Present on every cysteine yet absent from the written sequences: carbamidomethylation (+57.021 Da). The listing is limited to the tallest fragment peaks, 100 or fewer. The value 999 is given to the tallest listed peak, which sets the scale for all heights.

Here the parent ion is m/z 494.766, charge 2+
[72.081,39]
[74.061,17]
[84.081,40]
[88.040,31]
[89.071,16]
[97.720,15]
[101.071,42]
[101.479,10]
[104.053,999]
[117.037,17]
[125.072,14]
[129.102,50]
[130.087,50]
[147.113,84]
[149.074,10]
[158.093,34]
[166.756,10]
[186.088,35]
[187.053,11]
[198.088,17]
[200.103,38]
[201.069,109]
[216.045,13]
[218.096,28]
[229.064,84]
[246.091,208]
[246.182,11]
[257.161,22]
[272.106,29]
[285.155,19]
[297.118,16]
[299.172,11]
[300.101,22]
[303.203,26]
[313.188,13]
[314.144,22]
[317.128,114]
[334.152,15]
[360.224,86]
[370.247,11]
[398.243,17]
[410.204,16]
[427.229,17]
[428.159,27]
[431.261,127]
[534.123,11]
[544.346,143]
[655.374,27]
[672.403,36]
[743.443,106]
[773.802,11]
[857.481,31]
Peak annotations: y1 = 147.113; y2 = 246.182; y3 = 303.203; y4 = 360.224; y5 = 431.261; y6 = 544.346; y7 = 672.403; y8 = 743.443; y9 = 857.481; b2 = 246.091; b3 = 317.128; y1-H2O = 129.102; y1-NH3 = 130.087; y7-NH3 = 655.374; b2-NH3 = 229.064; b3-NH3 = 300.101; b4-NH3 = 428.159; a2 = 218.096; int. NA-CO = 158.093; int. NA = 186.088; int. AQ = 200.103; int. AGGV = 285.155; int. LAGG = 299.172; int. AQL = 313.188; int. NAQ = 314.144; int. NAQL = 427.229; imm V = 72.081; imm K-NH3 = 84.081; imm Q = 101.071; imm M = 104.053
Top hit: MNAQLAGGVK
Est. probability: 99%
Modified residues: none | Chemical formula: C41H73N13O13S | Protein match: Acetyltransferase component of pyruvate dehydrogenase complex (CHLRE_09g386735v5, A0A2K3DCF4) | Position in protein: 430-439

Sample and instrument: This sample is of Chlamydomonas reinhardtii origin. The protease used was trypsin. The measurements were made on Q Exactive.